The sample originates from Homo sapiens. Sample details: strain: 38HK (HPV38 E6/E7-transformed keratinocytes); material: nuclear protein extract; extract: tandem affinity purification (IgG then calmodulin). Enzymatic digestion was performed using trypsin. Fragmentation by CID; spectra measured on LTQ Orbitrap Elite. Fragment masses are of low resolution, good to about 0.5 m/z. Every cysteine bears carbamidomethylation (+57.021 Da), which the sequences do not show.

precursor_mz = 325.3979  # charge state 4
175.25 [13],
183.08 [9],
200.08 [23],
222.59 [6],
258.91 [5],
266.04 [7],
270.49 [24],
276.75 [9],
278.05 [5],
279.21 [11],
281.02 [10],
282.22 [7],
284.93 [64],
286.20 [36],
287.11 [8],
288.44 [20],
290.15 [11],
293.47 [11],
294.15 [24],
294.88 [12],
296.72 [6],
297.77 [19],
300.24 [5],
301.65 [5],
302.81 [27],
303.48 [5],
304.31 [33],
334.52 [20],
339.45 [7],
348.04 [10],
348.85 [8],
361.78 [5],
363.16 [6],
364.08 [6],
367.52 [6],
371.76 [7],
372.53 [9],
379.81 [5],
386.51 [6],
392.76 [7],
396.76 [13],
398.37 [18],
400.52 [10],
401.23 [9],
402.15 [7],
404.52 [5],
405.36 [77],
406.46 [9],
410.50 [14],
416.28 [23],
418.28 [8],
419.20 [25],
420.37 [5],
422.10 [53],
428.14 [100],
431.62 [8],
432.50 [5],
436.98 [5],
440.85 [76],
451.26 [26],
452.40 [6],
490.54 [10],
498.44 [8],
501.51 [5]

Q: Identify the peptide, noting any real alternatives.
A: CHFIHNADER
Chance of being right: 99%

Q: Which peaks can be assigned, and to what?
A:
175.25	y1
302.81	y5²⁺
304.31	y2
405.36	b6²⁺
419.20	y3
420.37	y3+i
428.14	y7²⁺
440.85	b7²⁺
498.44	b8²⁺

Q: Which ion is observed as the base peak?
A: m/z 428.14 is labelled y7²⁺, which refers to the last 7 residues (IHNADER), charge 2+.